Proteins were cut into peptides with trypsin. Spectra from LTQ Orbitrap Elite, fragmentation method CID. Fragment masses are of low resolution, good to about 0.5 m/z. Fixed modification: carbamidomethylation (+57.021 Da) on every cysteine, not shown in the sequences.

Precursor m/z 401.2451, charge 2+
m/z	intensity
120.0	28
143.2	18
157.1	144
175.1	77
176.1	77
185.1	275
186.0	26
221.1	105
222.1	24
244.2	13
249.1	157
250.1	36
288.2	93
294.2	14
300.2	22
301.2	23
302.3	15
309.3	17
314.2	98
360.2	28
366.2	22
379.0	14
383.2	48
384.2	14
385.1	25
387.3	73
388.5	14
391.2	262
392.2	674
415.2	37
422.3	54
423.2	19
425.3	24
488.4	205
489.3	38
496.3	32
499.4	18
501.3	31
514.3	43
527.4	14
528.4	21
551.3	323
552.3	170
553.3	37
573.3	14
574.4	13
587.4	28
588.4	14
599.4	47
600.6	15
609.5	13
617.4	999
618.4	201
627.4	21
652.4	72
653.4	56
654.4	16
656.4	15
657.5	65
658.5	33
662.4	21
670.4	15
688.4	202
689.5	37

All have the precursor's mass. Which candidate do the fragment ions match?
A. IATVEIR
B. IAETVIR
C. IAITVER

Option B.

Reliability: 98%
Explained peaks:
mz,ion
157.1,a2 or y1-18
175.1,y1
185.1,b2
288.2,y2
314.2,b3
387.3,y3
388.5,y3 iso1
392.2,precursor-18^2
415.2,b4
488.4,y4
489.3,y4 iso1
496.3,b5-18
514.3,b5
617.4,y5
618.4,y5 iso1
627.4,b6
688.4,y6
689.5,y6 iso1